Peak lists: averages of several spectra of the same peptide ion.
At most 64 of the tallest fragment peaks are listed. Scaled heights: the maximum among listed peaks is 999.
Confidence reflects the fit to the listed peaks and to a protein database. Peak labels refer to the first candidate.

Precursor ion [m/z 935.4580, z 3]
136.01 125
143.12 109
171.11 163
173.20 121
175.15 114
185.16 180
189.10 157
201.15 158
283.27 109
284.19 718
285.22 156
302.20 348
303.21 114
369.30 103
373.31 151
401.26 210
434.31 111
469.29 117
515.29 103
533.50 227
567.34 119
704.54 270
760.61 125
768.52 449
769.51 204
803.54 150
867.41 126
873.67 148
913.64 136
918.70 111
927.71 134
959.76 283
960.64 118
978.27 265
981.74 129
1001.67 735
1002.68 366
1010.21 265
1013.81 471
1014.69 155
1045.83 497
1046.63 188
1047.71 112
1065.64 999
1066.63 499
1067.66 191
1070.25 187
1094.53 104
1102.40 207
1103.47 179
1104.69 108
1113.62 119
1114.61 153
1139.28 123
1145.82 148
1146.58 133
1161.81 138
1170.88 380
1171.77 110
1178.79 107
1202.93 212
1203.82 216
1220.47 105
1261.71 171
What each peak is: b2-H2O 171.11; b2 189.10; b3-H2O 284.19; b3 302.20; a4 373.31; b4 401.26; y7++ 434.31; b5 515.29; y9++ 533.50; y6 768.52; y7 867.41; y17++ 959.76; b11 1001.67; b11 isotope 1002.68; y18++ or b20-H2O++ 1010.21; y19++ 1045.83; y9 1065.64; y9 isotope 1066.63; y20++ 1102.40; y21++ 1145.82; y10 1178.79; y22++ 1202.93
Shortlist:
1) TSLVNSIATGGFSEDM[Oxidation]IPTVGFNM[Oxidation]RK	confident, 99%
Modified residues: oxidation on M16 and oxidation on M24
Chemical formula: C120H194N32O41S2
Explained intensity: 52%
Backbone bonds with an ion: 12 of 25
Order taken from the database: T1-S2, A8-T9, F12-M16, P18-T19, G21-K26

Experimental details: Taxonomy: Zea mays. Fragmentation was carried out by HCD. The fragment scans are low resolution (about ±0.5 m/z).